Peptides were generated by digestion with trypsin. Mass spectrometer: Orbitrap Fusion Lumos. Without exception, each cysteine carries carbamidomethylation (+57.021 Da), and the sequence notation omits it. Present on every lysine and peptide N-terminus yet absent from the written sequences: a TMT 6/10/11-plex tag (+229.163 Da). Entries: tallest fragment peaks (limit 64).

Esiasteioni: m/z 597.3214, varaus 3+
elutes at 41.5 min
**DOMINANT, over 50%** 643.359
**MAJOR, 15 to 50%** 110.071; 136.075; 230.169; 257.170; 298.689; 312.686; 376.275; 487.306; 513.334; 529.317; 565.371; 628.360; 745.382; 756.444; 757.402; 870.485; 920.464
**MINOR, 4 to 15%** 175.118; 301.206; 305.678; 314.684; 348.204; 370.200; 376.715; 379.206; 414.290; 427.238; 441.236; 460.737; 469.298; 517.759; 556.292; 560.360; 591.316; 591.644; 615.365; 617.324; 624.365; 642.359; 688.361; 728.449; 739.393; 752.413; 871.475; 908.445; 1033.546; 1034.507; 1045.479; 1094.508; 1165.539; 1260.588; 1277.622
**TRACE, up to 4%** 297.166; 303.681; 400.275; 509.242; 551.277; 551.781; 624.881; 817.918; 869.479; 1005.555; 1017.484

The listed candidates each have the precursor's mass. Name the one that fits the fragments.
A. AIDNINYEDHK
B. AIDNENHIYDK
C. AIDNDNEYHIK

The answer is A.

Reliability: 0.99
Peak annotations: 643.359 -> b4 | 513.334 -> y2 | 376.275 -> y1 | 529.317 -> b3 | 230.169 -> intact tag | 870.485 -> b6 | 136.075 -> immonium Y | 110.071 -> immonium H | 756.444 -> b5 | 628.360 -> y3 | 257.170 -> y2 2+ | 745.382 -> y10 2+ | 757.402 -> y4 | 920.464 -> y5 | 414.290 -> b2 | 591.644 -> prec-NH3 3+ | 1034.507 -> y6 | 728.449 -> a5 | 314.684 -> y3 2+ | 370.200 -> y4-H2O 2+ | 591.316 -> prec-H2O 3+ | 301.206 -> b1 | 1277.622 -> b9 | 460.737 -> y5 2+ | 615.365 -> a4 | 739.393 -> y4-H2O | 1033.546 -> b7 | 379.206 -> y4 2+ | 305.678 -> y3-H2O 2+ | 1260.588 -> b9-NH3 | 517.759 -> y6 2+ | 1017.484 -> y6-NH3 | 1005.555 -> a7 | 509.242 -> y6-NH3 2+